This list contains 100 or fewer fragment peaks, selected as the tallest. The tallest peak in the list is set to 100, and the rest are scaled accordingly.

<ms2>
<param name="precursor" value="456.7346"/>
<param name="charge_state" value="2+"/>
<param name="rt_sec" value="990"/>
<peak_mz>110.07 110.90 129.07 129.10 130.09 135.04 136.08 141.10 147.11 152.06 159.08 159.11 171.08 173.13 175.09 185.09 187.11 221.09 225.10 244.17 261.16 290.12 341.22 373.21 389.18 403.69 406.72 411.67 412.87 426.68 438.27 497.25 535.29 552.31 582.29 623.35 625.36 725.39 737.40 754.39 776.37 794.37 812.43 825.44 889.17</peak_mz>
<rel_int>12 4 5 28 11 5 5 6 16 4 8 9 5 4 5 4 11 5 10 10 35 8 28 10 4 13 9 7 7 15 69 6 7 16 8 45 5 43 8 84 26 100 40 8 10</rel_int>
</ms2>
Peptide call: SAMANPPPK (confidence 0.99)
Calculated mass: 911.4535 Da
Matched intensity: 43%
Bond coverage: 8 of 8
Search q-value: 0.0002
From protein: DBF4-type zinc finger-containing protein 2 (ZDBF2, Q9HCK1)
Location: 2284-2292
Species: Homo sapiens
Measured neutral mass: 911.455 Da
Stretches of unproven order: none
Fragment assignments: 129.10 -> y1-H2O; 130.09 -> y1-NH3; 147.11 -> y1; 159.08 -> b2; 244.17 -> y2; 290.12 -> b3; 341.22 -> y3; 438.27 -> y4; 535.29 -> y5-NH3; 552.31 -> y5; 623.35 -> y6; 754.39 -> y7; 825.44 -> y8

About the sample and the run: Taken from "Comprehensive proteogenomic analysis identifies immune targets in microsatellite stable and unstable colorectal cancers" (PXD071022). The sample comes from Homo sapiens. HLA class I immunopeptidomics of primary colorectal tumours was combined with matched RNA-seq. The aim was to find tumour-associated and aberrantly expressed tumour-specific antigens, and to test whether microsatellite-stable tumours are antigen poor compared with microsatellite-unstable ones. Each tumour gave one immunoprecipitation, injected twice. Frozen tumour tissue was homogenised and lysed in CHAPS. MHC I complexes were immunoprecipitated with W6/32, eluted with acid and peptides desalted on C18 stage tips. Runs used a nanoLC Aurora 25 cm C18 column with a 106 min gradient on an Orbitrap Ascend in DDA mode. Sample details: material: primary tumor tissue (colon); clinical group: gastrointestinal stromal tumor; extract: HLA class I peptides (W6/32 immunoprecipitation). These peptides were analyzed without prior protease digestion. Instrument for these spectra: Orbitrap Ascend.